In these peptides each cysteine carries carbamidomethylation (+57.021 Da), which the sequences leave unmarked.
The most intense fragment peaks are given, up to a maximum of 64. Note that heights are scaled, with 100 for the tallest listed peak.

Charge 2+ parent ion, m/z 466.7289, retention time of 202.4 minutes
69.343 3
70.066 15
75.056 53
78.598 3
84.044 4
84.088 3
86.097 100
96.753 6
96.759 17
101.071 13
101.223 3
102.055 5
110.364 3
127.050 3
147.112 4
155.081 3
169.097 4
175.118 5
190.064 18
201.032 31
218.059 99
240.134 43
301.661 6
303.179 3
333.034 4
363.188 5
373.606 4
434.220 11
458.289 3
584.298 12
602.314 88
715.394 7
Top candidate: GCLPAASEK [99%]
PTMs: only the fixed ones | Matched intensity: 72% | Neutral mass: 931.443 Da | Stretches of unproven order: G1-C2, P4-A5, S7-E8
Ion assignments: 70.066 is imm. P, 84.044 is imm. E-18, 86.097 is imm. L/I, 102.055 is imm. E, 147.112 is y1, 169.097 is int. PA, 190.064 is a2, 218.059 is b2, 240.134 is int. PAA, 301.661 is y6^2, 363.188 is y3, 434.220 is y4, 584.298 is y6-18, 602.314 is y6, 715.394 is y7

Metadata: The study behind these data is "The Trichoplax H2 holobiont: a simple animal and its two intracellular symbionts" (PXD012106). Source organism: Trichoplax sp. H2. Conditions of this sample: material: whole animals. The protease here was trypsin. Precursors were fragmented using HCD; instrument: Q Exactive.